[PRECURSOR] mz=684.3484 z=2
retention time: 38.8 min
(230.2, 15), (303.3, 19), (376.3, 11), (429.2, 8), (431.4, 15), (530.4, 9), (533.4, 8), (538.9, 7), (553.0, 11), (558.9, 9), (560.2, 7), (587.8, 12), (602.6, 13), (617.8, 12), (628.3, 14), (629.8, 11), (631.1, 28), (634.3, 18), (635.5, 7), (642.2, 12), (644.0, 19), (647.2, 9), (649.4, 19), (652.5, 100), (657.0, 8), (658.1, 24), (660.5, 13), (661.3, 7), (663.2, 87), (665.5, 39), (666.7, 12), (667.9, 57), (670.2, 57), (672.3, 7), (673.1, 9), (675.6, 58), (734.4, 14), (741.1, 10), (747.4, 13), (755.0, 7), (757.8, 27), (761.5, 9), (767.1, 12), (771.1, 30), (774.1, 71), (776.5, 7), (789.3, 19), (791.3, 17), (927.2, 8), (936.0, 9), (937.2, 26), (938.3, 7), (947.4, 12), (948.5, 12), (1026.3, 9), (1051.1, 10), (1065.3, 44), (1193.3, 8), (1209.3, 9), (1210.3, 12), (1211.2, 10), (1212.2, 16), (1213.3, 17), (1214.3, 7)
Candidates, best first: {"[+229.1629]-SNPNFFEQR": "99%"}
Monoisotopic mass: 1366.6833 Da | Precursor mass error: -0.7 ppm | Bond coverage: 6 of 8 | Protein's organism: Homo sapiens | Observed mass: 1366.682 Da | Order not fixed by the main ion series: P3-N4, F6-E7
Fragment annotation: 303.3: y2; 431.4: b2; 642.2: b4; 675.6: precursor-H2O(2+); 789.3: b5; 937.2: y7; 938.3: y7 M+1; 1051.1: y8; 1065.3: b7; 1193.3: b8

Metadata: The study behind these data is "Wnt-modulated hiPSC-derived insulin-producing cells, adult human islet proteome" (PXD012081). Organism(s): Homo sapiens. Sample conditions: run type: fraction series; material: hiPSC-derived pancreatic endocrine cells and adult pancreatic islets (mixed in TMT pool); extract: basic pH reversed-phase peptide fraction. The peptides result from digestion with trypsin. Measured on Orbitrap Fusion (CID). Fragments were measured at unit resolution, so match them within 0.5 m/z.